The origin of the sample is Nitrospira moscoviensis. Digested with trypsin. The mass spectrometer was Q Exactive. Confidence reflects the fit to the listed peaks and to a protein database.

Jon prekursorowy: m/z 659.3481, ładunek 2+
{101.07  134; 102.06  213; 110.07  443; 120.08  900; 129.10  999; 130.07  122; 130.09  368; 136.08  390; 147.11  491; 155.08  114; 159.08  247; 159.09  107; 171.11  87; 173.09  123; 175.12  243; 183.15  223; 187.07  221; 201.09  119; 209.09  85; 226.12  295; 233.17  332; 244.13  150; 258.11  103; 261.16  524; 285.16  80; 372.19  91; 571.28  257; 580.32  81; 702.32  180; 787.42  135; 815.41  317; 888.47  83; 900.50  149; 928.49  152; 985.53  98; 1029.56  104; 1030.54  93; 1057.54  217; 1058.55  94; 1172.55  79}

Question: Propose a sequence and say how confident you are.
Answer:
  GRLEDMLLENK 0.98

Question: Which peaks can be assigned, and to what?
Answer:
* 102.06 = immonium E
* 129.10 = y1-H2O
* 130.09 = y1-NH3
* 147.11 = y1
* 244.13 = y2-NH3
* 261.16 = y2
* 372.19 = y3-H2O
* 571.28 = b5
* 702.32 = b6
* 787.42 = a7
* 815.41 = b7
* 900.50 = a8
* 928.49 = b8
* 1057.54 = b9

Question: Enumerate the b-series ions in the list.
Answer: b5, b6, b7, b8 and b9.

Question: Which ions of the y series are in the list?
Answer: y1 and y2.

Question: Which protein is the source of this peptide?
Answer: Secreted protein (NITMOv2_4759, A0A0K2GJJ5), residues 33 to 43.